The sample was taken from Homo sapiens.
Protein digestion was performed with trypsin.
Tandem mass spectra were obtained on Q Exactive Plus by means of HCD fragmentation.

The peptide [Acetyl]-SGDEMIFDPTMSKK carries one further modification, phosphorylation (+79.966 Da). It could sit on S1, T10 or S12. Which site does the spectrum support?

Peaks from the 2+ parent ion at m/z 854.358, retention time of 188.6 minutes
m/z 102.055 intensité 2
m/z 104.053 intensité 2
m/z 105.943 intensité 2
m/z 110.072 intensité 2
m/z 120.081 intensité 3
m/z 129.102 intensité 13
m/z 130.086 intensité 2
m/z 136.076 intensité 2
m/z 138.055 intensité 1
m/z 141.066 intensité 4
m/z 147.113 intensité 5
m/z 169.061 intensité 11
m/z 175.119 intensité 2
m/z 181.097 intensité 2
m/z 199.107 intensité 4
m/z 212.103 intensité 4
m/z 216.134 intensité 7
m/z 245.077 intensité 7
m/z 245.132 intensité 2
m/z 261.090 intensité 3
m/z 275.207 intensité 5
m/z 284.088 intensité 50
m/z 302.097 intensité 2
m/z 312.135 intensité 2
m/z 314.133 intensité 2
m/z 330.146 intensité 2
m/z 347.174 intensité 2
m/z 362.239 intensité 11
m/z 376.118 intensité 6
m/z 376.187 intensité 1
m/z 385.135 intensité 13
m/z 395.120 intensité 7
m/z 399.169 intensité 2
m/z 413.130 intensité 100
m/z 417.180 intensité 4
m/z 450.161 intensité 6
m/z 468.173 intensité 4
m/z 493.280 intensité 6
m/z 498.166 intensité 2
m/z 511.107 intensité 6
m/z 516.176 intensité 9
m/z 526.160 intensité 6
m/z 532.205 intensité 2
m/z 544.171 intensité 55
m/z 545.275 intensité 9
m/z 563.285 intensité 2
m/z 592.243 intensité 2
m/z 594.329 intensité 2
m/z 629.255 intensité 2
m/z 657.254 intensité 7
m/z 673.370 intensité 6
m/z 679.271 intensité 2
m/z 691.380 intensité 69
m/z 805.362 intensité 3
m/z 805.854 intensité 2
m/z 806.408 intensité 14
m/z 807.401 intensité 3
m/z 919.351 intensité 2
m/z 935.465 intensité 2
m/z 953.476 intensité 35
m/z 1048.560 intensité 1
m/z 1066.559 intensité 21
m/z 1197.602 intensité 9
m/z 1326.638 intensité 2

S1 fits y6 at 691.380, y8 at 953.476 and y9 at 1066.559; the alternative, T10, fails to. y6 at 691.380, y8 at 953.476 and y9 at 1066.559: consistent with S1, not with S12. The site is S1, and the peptide is written [Acetyl]-S[Phospho]GDEMIFDPTMSKK.

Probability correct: 99%
Peak identities:
102.055,imm E
104.053,imm M
120.081,imm F
129.102,y1-H2O
130.086,y1-NH3
147.113,y1
169.061,b2-H3PO4
181.097,PT-H2O internal
199.107,PT internal
216.134,SK internal
245.077,DE internal
245.132,MI internal
261.090,EM internal
275.207,y2
284.088,b3-H3PO4
302.097,GDE internal
312.135,PTM-H2O internal
314.133,DPT internal
330.146,PTM internal
347.174,MSK internal
362.239,y3
376.118,DEM internal
376.187,IFD internal
413.130,b4-H3PO4
417.180,PTMS internal
493.280,y4
511.107,b4
544.171,b5-H3PO4
545.275,PTMSK internal
594.329,y5
657.254,b6-H3PO4
673.370,y6-H2O
691.380,y6
805.362,p-H3PO4++
806.408,y7
919.351,b8-H3PO4
935.465,y8-H2O
953.476,y8
1066.559,y9
1197.602,y10
1326.638,y11